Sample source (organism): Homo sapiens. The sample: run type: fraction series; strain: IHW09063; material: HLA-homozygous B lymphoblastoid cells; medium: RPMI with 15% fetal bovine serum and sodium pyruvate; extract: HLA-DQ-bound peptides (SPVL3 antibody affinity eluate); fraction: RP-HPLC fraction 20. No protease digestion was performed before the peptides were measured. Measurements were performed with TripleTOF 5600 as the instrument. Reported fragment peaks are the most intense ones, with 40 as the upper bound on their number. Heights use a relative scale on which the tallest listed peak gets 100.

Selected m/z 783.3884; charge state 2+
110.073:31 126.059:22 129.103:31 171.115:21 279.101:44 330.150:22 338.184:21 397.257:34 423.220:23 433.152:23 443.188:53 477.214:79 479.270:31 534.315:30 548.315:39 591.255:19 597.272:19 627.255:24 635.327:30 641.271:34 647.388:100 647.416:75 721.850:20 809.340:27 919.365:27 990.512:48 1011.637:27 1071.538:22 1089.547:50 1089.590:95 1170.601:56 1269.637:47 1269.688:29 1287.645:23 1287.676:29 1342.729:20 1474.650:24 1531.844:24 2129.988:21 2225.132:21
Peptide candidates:
  VPLSHLPTEDPTME: fairly high
PTMs: none
Molecular formula: C68H108N16O24S
Intensity explained: 45%
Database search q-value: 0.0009
Neutral mass: 1564.762 Da
Order taken from the database: V1-S4, P7-D10, P11-T12, M13-E14
Ions assigned: imm H (110.073) | y2 (279.101) | internal-PTM (330.150) | internal-LSH (338.184) | b4 (397.257) | y4 (477.214) | b5 (534.315) | internal-PLSHL (548.315) | b12-18^2 (635.327) | internal-PTEDPT (641.271) | b6 (647.388) | y8 (919.365) | b10-18 (1071.538) | b10 (1089.547) | b12-18 (1269.637) | b12 (1287.645)